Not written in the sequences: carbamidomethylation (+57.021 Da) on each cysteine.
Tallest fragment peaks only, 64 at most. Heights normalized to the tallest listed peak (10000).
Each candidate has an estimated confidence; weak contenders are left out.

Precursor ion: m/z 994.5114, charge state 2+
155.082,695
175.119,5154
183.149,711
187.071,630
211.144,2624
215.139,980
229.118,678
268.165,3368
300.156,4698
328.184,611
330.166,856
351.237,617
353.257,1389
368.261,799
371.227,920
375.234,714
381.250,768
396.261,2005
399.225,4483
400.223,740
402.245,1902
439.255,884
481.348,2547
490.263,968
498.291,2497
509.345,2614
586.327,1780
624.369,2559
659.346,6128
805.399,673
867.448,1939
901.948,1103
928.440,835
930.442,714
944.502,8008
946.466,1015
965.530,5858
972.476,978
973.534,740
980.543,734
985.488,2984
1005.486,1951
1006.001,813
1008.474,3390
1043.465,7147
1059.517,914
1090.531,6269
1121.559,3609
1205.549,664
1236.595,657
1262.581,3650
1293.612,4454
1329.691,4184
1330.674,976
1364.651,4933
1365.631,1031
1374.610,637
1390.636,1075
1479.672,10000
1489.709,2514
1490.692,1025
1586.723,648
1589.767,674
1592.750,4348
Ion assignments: {"175.119": "y1", "402.245": "y3", "659.346": "y5", "1008.474": "y8", "1121.559": "y9", "1236.595": "y10", "1293.612": "y11", "1364.651": "y12", "1479.672": "y13", "1592.750": "y14", "901.948": "y16 2+", "396.261": "b4", "509.345": "b5", "624.369": "b6", "867.448": "b9", "980.543": "b10", "481.348": "a5", "155.082": "internal-GP", "183.149": "internal-PL-CO", "187.071": "internal-DA", "211.144": "internal-PL", "229.118": "internal-ID", "268.165": "internal-GPL", "300.156": "internal-IDA", "381.250": "internal-GPLI", "439.255": "internal-PLID"}
Peptide call: KGPLIDAGDISFDQELNR 99%
Monoisotopic mass: 1987.0011 Da | Precursor error: +3.6 ppm | Backbone bonds with an ion: 11 of 17 | Source protein: Sigma-54 dependent transcriptional regulator, Fis family (MXAN_2501, Q1D9F3) | Protein's organism: Myxococcus xanthus | Precursor neutral mass: 1987.008 Da

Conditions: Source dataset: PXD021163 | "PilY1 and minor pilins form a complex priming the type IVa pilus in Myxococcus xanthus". organism=Myxococcus xanthus DK 1622. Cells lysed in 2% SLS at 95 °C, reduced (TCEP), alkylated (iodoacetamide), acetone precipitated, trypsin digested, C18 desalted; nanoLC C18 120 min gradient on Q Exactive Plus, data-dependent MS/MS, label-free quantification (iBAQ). Conditions of this sample: strain: DK1622 derivative. Proteolysis was carried out with trypsin.